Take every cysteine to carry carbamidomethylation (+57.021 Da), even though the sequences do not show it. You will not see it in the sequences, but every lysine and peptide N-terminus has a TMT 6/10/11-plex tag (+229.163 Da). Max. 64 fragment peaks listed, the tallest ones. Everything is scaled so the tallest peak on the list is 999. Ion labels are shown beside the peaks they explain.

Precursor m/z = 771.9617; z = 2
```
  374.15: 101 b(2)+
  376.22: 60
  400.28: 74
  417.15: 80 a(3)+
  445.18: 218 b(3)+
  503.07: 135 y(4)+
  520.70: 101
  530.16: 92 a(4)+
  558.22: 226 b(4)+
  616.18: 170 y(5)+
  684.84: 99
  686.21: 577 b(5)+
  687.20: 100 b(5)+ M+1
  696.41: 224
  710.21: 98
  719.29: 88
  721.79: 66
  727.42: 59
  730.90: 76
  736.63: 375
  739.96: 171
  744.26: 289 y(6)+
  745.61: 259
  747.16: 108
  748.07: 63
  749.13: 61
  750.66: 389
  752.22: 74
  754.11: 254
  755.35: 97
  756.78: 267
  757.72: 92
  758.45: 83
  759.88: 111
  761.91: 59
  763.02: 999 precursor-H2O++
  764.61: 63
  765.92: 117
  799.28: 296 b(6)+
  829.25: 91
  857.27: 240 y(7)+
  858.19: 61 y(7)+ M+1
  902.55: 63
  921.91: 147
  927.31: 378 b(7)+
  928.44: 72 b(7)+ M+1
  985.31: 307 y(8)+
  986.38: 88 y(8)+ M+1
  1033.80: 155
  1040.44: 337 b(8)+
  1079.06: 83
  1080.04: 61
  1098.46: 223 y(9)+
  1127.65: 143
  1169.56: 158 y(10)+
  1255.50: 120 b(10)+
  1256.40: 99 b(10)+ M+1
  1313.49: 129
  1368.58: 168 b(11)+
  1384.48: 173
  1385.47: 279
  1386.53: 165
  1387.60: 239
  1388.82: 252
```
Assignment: GSALQLQLSQLR (secure)
Mods: only the fixed ones
Formula: C64[13C]4H120N19[15N]O20
Calculated mass: 1541.9092 Da
Mass error: -0.2 ppm
Bond coverage: 9 of 11
Protein match: RUN and FYVE domain-containing protein 1 (Rufy1, Q8BIJ7)
Protein positions: 534-545
Protein's organism: Mus musculus

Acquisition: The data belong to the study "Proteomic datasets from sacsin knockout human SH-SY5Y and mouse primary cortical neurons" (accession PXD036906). The biological source of the sample is Mus musculus. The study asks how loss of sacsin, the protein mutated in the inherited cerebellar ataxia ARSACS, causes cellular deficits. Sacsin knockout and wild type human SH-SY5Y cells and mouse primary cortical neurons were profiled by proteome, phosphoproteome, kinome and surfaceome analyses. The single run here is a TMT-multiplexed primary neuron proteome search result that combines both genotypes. The protease used was trypsin. For these spectra the fragmentation method was CID. Fragment m/z values are accurate only to about 0.5.